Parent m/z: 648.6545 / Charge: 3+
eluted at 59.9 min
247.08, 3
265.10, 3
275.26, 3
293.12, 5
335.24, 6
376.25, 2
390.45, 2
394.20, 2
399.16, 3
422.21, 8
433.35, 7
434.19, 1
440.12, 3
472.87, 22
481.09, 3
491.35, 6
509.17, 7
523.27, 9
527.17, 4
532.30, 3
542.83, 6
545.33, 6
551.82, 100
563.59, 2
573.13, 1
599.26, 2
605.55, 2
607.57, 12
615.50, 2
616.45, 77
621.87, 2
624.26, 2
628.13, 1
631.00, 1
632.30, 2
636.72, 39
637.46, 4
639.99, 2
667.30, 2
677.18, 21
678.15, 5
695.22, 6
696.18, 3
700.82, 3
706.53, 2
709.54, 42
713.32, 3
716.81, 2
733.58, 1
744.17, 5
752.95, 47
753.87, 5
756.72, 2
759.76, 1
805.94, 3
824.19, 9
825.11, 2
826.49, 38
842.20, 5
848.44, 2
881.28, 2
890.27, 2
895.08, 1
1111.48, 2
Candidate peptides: {"EYFSWEGTFQHVGK[TMT6plex]": 0.99}
Monoisotopic mass: 1942.9417 Da
Error: +0.0 ppm
Intensity explained: 73%
Bonds covered: 10 of 13
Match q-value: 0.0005
Source protein: Elongation factor 1-gamma (Eef1g, Q9D8N0)
Protein positions: 415-428
Precursor neutral mass: 1942.942 Da
Order not fixed by the main ion series: E1-Y2, F9-Q10, G13-K14
Fragment annotation: 551.82 [y8++], 616.45 [y9++], 752.95 [y11++], 709.54 [y10++], 826.49 [y12++], 472.87 [y6++], 607.57 [y9-H2O++], 523.27 [y7++], 824.19 [b6-H2O+], 422.21 [b3-H2O+], 433.35 [y2+], 509.17 [b4-H2O+], 335.24 [y4++], 695.22 [b5-H2O+], 293.12 [b2+], 842.20 [b6+], 527.17 [b4+], 713.32 [b5+], 440.12 [b3+], 265.10 [a2+], 532.30 [y3+], 696.18 [b5-H2O+ 13C], 825.11 [b6-H2O+ 13C], 434.19 [y2+ 13C]

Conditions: Species listed for the study: Homo sapiens and Mus musculus. Experimental condition: material: sorted blood reticulocytes; method: TMT multiplexed, SPS-MS3 with FAIMS; fraction: BPRP fraction 05. Digestion enzyme: trypsin. Fragmentation was done with CID. The fragment scans are low resolution (about ±0.5 m/z).